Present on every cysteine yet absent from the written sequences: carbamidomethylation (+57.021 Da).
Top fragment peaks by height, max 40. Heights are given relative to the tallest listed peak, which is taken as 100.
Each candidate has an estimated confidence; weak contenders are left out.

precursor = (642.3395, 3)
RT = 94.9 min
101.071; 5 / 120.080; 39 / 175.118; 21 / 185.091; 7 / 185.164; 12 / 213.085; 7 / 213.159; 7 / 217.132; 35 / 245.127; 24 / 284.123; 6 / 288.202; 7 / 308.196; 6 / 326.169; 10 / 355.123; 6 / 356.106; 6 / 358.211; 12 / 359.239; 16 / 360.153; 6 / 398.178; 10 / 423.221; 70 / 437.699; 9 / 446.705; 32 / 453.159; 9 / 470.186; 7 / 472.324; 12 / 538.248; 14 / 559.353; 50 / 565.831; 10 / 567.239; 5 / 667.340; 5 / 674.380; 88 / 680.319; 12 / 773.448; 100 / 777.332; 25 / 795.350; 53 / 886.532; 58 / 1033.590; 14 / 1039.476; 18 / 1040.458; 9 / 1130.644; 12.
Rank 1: QEDPPLDPFLVDSLAIR
How sure: 0.99
Mods: none | Calculated mass: 1923.9942 Da | Mass error: +1.3 ppm | Bonds covered: 13 of 16 | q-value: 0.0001 | Neutral mass: 1923.997 Da | Residues whose order the peaks leave open: Q1-P4
Peak annotations: 175.12 (y1) | 288.20 (y2) | 359.24 (y3) | 472.32 (y4) | 559.35 (y5) | 674.38 (y6) | 773.45 (y7) | 886.53 (y8) | 1033.59 (y9) | 1130.64 (y10) | 565.83 (y10²⁺) | 470.19 (b4) | 567.24 (b5) | 680.32 (b6) | 795.35 (b7) | 1039.48 (b9) | 355.12 (b3-H2O) | 356.11 (b3-NH3) | 453.16 (b4-NH3) | 777.33 (b7-H2O) | 101.07 (a1) | 185.09 (int. DP-CO) | 185.16 (int. LV-CO) | 213.09 (int. DP) | 213.16 (int. LV) | 217.13 (int. PF-CO) | 245.13 (int. PF) | 308.20 (int. PPL) | 326.17 (int. PLD) | 358.21 (int. PFL) | 360.15 (int. DPF) | 423.22 (int. DPPL) | 667.34 (int. PPLDPF) | 120.08 (immonium F)

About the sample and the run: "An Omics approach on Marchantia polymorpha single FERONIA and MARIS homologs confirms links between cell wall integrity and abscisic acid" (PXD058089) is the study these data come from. Species sampled: Marchantia polymorpha. Proteins were cut into peptides with trypsin. Spectra were recorded on Q Exactive Plus using HCD fragmentation.